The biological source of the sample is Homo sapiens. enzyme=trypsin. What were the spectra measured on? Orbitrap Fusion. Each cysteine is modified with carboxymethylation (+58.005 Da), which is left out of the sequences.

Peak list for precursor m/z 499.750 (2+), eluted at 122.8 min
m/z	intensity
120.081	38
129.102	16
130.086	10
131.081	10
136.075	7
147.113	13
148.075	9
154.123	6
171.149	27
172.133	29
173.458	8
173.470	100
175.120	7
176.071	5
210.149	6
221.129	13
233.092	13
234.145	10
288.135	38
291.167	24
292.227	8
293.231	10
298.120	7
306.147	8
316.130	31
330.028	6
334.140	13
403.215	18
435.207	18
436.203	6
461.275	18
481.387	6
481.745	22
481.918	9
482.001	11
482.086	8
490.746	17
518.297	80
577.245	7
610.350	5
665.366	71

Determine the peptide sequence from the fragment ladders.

The neutral mass calculated from the precursor m/z 499.750 and charge 2+ is 997.485 Da.

y-ion ladder, read starting at the C-terminus, from H2O plus a proton (19.018):
y1 147.113: +128.095 = K
y2 234.145: +87.032 = S
y3 291.167: +57.022 = G
y5 461.275: +170.108 = a gap, perhaps A + V, or G + L/I
y6 518.297: +57.022 = G
y7 665.366: +147.069 = F
Whole peptide (MH+) minus the last y ion: 333.13 = a gap, perhaps M(+15.99) + W

b series from the N-terminal end, starting value H+ (1.007):
b1 176.071: +175.064 = F with the terminal +27.99
b2 233.092: +57.021 = G
b3 334.140: +101.048 = T

So far the sequence reads [Formyl]-FGTFG<170.108>GSK, with masses in place of the unread parts.

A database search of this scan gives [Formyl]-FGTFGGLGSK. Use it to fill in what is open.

The gap of 170.108 is GL, calculated 170.106.
Calculated mass 997.487 Da; observed 997.485 Da.

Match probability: 0.85
Assigned peaks: imm. F 120.081, y1-H2O+ 129.102, y1-NH3+ 130.086, y1+ 147.113, a1+ 148.075, b1+ 176.071, b2+ 233.092, y2+ 234.145, y3+ 291.167, a3+ 306.147, b3-H2O+ 316.130, b3+ 334.140, y9-H2O++ 403.215, y5+ 461.275, p-H2O++ 490.746, y6+ 518.297, b6-H2O+ 577.245, y7+ 665.366